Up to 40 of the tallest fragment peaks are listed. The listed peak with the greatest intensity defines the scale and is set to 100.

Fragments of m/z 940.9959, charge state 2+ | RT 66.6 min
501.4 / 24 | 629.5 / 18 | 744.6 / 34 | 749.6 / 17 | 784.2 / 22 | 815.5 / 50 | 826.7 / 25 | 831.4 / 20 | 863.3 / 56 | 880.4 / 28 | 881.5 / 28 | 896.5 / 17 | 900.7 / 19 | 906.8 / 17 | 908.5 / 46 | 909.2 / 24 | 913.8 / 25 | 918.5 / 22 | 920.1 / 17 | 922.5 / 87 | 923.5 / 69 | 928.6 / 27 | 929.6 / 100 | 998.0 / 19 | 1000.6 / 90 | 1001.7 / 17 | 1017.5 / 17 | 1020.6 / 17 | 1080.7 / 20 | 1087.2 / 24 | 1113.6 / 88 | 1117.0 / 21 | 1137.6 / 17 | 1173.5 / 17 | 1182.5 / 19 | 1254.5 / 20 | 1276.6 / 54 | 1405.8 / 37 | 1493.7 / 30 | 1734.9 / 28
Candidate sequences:
  FGVTAEYLANADQIQIK [90%]
Formula: C85H133N21O27 | Calculated mass: 1879.9680 Da | Mass error: +4.9 ppm | Matched intensity: 46% | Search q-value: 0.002
Peak identities: 501.4 y_4 | 629.5 y_5 | 744.6 y_6 | 815.5 y_7 | 881.5 b_8 | 929.6 y_8 | 1000.6 y_9 | 1001.7 y_9+i | 1113.6 y_10 | 1137.6 b_11 | 1276.6 y_11 | 1405.8 y_12 | 1493.7 b_14 | 1734.9 b_16

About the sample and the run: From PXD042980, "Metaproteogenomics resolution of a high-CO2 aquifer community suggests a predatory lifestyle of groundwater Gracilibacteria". The sample: organism: groundwater microbial community; material: filtered groundwater biomass; setting: high-CO2 cold-water geyser groundwater; extract: SDS protein extract, in-gel tryptic digest. The protease used was trypsin. Acquired on LTQ Orbitrap Elite with CID. Fragment masses are of low resolution, good to about 0.5 m/z.